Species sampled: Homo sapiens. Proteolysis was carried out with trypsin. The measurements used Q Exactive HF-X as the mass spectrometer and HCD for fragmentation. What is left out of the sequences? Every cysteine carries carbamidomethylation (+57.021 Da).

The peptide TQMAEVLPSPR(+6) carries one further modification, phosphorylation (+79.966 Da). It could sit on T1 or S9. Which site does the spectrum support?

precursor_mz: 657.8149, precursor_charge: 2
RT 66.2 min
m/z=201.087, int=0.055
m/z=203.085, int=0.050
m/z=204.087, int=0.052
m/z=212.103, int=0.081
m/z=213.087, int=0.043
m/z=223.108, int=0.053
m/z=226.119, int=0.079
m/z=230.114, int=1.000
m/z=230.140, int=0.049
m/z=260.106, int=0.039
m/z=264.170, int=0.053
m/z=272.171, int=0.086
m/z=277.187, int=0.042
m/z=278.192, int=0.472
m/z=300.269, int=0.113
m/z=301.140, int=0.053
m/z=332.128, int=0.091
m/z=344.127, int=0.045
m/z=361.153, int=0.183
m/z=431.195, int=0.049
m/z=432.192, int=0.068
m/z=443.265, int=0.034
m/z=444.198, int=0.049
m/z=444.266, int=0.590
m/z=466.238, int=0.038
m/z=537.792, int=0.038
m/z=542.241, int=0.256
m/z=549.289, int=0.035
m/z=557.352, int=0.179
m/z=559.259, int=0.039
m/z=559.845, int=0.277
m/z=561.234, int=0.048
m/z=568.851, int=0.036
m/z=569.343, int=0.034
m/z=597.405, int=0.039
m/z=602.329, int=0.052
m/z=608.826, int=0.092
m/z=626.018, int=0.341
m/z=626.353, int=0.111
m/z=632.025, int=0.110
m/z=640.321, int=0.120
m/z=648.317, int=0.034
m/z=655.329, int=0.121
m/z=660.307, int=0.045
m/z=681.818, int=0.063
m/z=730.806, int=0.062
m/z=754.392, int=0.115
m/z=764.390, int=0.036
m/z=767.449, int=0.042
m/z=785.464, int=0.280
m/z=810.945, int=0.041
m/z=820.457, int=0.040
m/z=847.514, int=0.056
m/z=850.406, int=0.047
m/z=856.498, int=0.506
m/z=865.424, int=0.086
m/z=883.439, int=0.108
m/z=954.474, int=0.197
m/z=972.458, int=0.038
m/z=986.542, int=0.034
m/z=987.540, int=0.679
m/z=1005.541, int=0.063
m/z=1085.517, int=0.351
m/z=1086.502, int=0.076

It sits on S9: TQMAEVLPS(ph)PR(+6). Agreement with b2 at 230.114, y4 at 542.241 and y9 at 1085.517 is found for S9 but not for T1.

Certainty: secure
Peak labels: y2 +PR(+6) (278.192) | y4 +PS(ph) (542.241) | y5 +L (655.329) | y6 +V (754.392) | y7 +E (883.439) | y8 +A (954.474) | y9 +M (1085.517) | b2 +TQ (230.114) | b3 +M (361.153) | b4 +A (432.192) | b5 +E (561.234) | b6 +V (660.307) | y4-H3PO4 (444.266) | y5-H3PO4 (557.352) | y7-H3PO4 (785.464) | y7-H2O (865.424) | y8-H3PO4 (856.498) | y9-H3PO4 (987.540) | b2-H2O (212.103) | b2-NH3 (213.087) | b3-NH3 (344.127) | precursor-H3PO4(2+) (608.826) | internal-AE (201.087) | internal-MA (203.085) | internal-QM (260.106) | internal-MAE (332.128) | internal-MAEV (431.195)